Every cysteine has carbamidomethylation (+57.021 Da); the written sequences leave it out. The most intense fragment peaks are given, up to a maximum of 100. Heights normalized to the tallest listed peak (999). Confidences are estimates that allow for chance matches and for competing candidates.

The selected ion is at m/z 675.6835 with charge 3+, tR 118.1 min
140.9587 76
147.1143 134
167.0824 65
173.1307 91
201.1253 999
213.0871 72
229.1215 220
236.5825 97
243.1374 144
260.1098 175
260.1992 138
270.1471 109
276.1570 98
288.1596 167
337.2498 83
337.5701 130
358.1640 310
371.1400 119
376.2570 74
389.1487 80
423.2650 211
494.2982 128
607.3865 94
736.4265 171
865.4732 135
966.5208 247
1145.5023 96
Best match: DLEMQIESLTEELAYLK, 99%
Modified residues: none | Formula: C89H145N19O32S | Theoretical neutral mass: 2024.0024 Da | Bond coverage: 10 of 16 | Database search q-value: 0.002 | Organism: Homo sapiens
Marked peaks: 147.1143: y1, 201.1253: a2, 229.1215: b2, 243.1374: int. LE, 260.1098: int. MQ, 260.1992: y2, 358.1640: b3, 423.2650: y3, 494.2982: y4, 607.3865: y5, 736.4265: y6, 865.4732: y7, 966.5208: y8

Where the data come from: The sample is from Homo sapiens. Conditions of this sample: material: epidermal skin (pooled from donors); extract: ProteaseMAX surfactant; time: 16 h trypsin digestion; digestion temperature: 37 °C. Proteins were cut into peptides with trypsin. Acquisition instrument: Q Exactive.